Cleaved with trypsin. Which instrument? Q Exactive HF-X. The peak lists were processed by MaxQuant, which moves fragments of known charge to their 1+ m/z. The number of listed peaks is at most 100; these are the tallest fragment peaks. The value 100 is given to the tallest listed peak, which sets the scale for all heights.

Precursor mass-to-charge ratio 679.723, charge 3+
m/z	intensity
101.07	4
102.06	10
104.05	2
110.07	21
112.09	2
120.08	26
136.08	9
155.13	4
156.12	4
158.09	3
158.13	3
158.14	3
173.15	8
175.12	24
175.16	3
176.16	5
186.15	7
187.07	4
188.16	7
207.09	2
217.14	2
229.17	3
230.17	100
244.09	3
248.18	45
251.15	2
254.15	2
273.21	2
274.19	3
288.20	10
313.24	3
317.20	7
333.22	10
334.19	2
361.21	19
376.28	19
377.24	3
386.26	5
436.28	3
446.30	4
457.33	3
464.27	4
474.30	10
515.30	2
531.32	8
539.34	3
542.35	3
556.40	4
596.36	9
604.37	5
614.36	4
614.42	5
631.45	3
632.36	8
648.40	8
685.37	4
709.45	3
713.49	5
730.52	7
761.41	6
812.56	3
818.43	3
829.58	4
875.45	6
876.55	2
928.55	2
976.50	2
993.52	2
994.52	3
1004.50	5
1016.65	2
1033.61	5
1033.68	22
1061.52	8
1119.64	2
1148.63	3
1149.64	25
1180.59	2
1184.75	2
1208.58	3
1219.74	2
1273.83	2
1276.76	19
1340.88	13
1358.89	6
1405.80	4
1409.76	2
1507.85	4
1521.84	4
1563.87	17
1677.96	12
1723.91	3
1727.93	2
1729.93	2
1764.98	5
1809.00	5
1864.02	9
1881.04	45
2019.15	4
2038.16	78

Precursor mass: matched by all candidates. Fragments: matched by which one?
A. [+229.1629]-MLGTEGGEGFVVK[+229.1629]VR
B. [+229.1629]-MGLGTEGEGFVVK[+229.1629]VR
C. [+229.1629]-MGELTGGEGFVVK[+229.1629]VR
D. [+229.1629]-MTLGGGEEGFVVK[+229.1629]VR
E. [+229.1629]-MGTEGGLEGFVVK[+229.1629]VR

Answer A: [+229.1629]-MLGTEGGEGFVVK[+229.1629]VR. Matched b and y ions stand at 20 for A, 14 for B, 15 for C, 13 for D and 11 for E.

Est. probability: 0.99
Fragment ions: 230.17 is cleaved tag, 120.08 is immonium F, 175.12 is y1+, 1033.68 is y7+, 1276.76 is y10+, 361.21 is b1+, 1563.87 is y13+, 102.06 is immonium E, 474.30 is b2+, 333.22 is a1+, 1061.52 is b9+, 531.32 is b3+, 632.36 is b4+, 730.52 is y4+, 761.41 is b5+, 875.45 is b7+, 614.42 is y3-NH3+, 713.49 is y4-NH3+, 1004.50 is b8+, 604.37 is a4+, 1405.80 is y11+, 614.36 is b4-H2O+, 446.30 is a2+, 829.58 is y5+, 556.40 is int(VVK[+229.1629]), 818.43 is b6+, 244.09 is int(EGG), 631.45 is y3+, 1208.58 is b10+, 812.56 is y5-NH3+, 158.09 is y1-NH3+, 274.19 is y2+, 1219.74 is y9+, 1016.65 is y7-NH3+, 1180.59 is a10+, 976.50 is a8+, 104.05 is immonium M, 112.09 is immonium R-NH3